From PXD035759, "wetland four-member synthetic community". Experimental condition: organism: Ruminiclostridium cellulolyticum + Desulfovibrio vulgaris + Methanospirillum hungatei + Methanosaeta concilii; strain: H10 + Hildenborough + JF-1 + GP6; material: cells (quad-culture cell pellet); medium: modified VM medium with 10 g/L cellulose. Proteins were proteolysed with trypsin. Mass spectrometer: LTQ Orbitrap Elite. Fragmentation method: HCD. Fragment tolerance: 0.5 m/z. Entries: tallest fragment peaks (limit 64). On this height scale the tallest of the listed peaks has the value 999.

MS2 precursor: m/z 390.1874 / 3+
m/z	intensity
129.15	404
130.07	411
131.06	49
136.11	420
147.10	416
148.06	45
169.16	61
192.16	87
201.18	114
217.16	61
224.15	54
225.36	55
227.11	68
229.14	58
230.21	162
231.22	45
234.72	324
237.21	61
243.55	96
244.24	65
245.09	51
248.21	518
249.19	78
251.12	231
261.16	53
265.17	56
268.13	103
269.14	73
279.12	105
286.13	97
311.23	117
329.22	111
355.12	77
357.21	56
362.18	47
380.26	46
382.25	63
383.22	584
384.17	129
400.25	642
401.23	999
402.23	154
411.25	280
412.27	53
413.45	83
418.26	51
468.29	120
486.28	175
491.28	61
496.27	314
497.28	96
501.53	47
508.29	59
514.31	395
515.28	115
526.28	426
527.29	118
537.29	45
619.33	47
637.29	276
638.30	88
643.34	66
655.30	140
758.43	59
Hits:
1. ERDIEDYTK: very strong, 99%
Modified residues: none | Formula: C49H77N13O20 | Matched intensity: 65% | Bond coverage: 7 of 8 | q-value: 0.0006 | From protein: coenzyme-B sulfoethylthiotransferase (mcrG, F4BXY2) | Species: Methanothrix soehngenii | Neutral mass: 1167.540 Da
What each peak is:
ion	m/z
y1-H2O	129.15
y1-NH3	130.07
immonium Y	136.11
y1	147.10
b3++	201.18
y2-H2O	230.21
y2	248.21
b2-H2O	268.13
b2	286.13
b3-H2O	383.22
b3	401.23
b3 13C	402.23
y3	411.25
y3 13C	412.27
b4-H2O	496.27
b4-H2O 13C	497.28
y4-H2O	508.29
b4	514.31
b4 13C	515.28
y4	526.28
y4 13C	527.29
y5-H2O	637.29
y5-H2O 13C	638.30
b5	643.34
y5	655.30
b6	758.43